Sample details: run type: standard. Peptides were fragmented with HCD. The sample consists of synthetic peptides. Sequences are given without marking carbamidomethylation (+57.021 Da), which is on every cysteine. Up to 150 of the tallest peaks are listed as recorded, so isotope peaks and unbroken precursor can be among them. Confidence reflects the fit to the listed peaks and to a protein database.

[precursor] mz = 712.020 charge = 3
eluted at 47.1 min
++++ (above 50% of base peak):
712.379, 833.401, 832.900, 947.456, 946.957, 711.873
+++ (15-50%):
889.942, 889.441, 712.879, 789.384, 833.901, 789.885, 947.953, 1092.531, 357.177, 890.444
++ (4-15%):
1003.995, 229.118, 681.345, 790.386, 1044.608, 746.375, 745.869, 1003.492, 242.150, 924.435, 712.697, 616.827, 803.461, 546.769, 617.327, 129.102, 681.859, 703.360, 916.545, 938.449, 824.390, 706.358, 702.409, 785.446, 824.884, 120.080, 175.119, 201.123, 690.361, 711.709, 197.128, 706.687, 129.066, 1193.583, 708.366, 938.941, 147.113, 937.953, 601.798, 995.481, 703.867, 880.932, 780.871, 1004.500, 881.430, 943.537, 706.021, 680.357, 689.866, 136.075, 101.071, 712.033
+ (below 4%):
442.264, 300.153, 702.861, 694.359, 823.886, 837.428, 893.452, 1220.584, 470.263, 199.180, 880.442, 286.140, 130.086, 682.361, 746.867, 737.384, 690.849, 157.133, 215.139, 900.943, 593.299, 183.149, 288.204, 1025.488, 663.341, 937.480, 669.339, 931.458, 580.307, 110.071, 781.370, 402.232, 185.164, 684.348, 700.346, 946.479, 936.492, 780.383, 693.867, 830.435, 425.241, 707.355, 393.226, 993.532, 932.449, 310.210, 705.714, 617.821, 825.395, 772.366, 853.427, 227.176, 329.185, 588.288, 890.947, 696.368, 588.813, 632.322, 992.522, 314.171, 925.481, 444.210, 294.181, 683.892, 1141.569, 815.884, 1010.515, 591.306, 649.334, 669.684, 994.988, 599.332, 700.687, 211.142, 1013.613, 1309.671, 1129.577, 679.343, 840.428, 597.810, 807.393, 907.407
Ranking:
  GALDLSSEEGWHLFRFNR (firm, 99%)
Chemical formula: C96H140N28O28 | Intensity explained: 59% | Backbone bonds with an ion: 9 of 17
Peak annotations: [(101.071, "a2"), (110.071, "imm(H)"), (120.080, "imm(F)"), (129.066, "b2"), (175.119, "y1"), (201.123, "int LS"), (229.118, "int LD"), (242.150, "b3"), (300.153, "int ALD"), (329.185, "a4"), (357.177, "b4"), (442.264, "a5"), (470.263, "b5"), (616.827, "y9(2+)"), (617.327, "y9(2+) isotope"), (681.345, "y10(2+)"), (706.021, "precursor-18(3+)"), (706.358, "precursor-18(3+) isotope"), (706.687, "precursor-18(3+) 2nd isotope"), (745.869, "y11(2+)"), (746.375, "y11(2+) isotope"), (780.383, "y12-18(2+)"), (780.871, "y12-17(2+)"), (781.370, "y12-17(2+) isotope"), (789.384, "y12(2+)"), (789.885, "y12(2+) isotope"), (790.386, "y12(2+) 2nd isotope"), (823.886, "y13-18(2+)"), (824.390, "y13-17(2+)"), (824.884, "y13-17(2+) isotope"), (832.900, "y13(2+)"), (833.401, "y13(2+) isotope"), (833.901, "y13(2+) 2nd isotope"), (880.442, "y14-18(2+)"), (880.932, "y14-17(2+)"), (881.430, "y14-17(2+) isotope"), (889.441, "y14(2+)"), (889.942, "y14(2+) isotope"), (890.444, "y14(2+) 2nd isotope"), (890.947, "y14(2+) 3rd isotope"), (937.953, "y15-18(2+)"), (938.449, "y15-17(2+)"), (946.957, "y15(2+)"), (947.456, "y15(2+) isotope"), (947.953, "y15(2+) 2nd isotope"), (994.988, "y16-17(2+)"), (1003.492, "y16(2+)"), (1003.995, "y16(2+) isotope"), (1004.500, "y16(2+) 2nd isotope")]